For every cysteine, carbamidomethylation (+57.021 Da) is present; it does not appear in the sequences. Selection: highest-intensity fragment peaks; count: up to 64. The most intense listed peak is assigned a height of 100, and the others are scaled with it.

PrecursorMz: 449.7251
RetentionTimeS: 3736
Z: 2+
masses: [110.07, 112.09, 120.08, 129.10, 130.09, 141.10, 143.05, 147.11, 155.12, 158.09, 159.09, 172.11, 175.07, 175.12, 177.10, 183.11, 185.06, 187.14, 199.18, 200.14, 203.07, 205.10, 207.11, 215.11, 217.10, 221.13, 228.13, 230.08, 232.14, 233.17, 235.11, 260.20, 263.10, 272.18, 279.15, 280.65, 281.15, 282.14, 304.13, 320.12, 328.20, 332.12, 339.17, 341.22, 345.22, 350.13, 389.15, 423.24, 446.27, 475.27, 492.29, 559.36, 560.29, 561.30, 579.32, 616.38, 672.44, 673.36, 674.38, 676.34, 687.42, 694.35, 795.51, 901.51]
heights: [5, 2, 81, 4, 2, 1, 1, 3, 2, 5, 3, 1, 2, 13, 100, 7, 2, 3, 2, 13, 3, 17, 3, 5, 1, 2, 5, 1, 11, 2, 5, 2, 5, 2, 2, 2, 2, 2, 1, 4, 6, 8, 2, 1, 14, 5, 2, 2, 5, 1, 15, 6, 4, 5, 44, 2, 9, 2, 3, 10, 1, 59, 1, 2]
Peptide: GFDSFLGR [very high]
Calculated mass: 897.4345 Da
Precursor error: +1.3 ppm
Matched intensity: 79%
Cleavages seen: 6 of 7
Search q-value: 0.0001
Protein match: Utrophin (UTRN, P46939)
Organism: Homo sapiens
Peak identities: {"177.10": "a2", "120.08": "immonium F", "694.35": "y6", "579.32": "y5", "205.10": "b2", "492.29": "y4", "345.22": "y3", "175.12": "y1", "232.14": "y2", "676.34": "y6-H2O", "332.12": "internal-FDS-H2O", "328.20": "y3-NH3", "350.13": "internal-FDS", "158.09": "y1-NH3", "235.11": "internal-SF", "215.11": "y2-NH3", "263.10": "internal-FD", "320.12": "b3", "203.07": "internal-DS", "207.11": "internal-SF-CO", "185.06": "internal-DS-H2O", "339.17": "y6-NH3²⁺", "389.15": "b4-H2O", "112.09": "immonium R-NH3", "175.07": "internal-DS-CO", "475.27": "y4-NH3", "217.10": "internal-SF-H2O"}

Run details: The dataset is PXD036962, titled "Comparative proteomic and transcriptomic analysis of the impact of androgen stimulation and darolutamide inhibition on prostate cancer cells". Species sampled: Homo sapiens. Proteins were digested with trypsin. Run on Q Exactive Plus, fragmented with HCD.